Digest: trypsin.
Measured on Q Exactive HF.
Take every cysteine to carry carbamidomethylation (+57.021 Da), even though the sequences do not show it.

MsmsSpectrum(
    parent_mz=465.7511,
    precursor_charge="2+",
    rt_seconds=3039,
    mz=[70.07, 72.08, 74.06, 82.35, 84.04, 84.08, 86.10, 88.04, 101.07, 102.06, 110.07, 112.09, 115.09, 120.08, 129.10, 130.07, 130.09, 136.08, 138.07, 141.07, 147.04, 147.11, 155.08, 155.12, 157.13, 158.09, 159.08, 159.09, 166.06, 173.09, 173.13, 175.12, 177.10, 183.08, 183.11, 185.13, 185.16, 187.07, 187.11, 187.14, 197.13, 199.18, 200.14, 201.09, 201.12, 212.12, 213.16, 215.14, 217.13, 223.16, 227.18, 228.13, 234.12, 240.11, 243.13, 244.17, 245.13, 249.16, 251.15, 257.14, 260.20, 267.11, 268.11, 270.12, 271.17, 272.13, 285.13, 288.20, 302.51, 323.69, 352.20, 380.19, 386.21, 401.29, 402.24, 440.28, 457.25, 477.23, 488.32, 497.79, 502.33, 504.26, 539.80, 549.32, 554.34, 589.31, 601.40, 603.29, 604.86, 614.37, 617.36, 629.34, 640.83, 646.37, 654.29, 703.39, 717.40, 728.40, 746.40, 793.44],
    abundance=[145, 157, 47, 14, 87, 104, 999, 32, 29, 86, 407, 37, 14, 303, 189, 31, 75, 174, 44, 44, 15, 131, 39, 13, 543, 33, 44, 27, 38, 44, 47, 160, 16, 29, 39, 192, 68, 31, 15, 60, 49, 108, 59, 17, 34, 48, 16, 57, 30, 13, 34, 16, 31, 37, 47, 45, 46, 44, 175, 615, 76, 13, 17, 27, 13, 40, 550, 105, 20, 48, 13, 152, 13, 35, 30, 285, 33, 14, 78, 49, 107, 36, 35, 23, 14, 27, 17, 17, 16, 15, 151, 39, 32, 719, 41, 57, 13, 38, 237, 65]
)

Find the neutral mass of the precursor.
Taking the proton mass 1.00728 off the m/z and then multiplying by 2 gives 929.488 Da.

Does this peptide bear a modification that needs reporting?
None.

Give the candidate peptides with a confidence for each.
HFPFLGGR
P(correct): 99%

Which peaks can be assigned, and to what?
175.12 -> y1 +R, 402.24 -> y4 +LGG, 549.32 -> y5 +F, 646.37 -> y6 +P, 323.69 -> y6++, 793.44 -> y7 +F, 285.13 -> b2 +HF, 158.09 -> y1-NH3, 272.13 -> y3-NH3, 629.34 -> y6-NH3, 257.14 -> a2, 217.13 -> FP-CO internal, 228.13 -> LGG internal, 245.13 -> FP internal, 70.07 -> P immonium, 86.10 -> L/I immonium, 110.07 -> H immonium, 112.09 -> R-NH3 immonium, 120.08 -> F immonium
Likely also present: ALEDTILR/2 at m/z 465.77, with 185.13 -> b2, 288.20 -> y2, 401.29 -> y3, 502.33 -> y4, 617.36 -> y5, 746.40 -> y6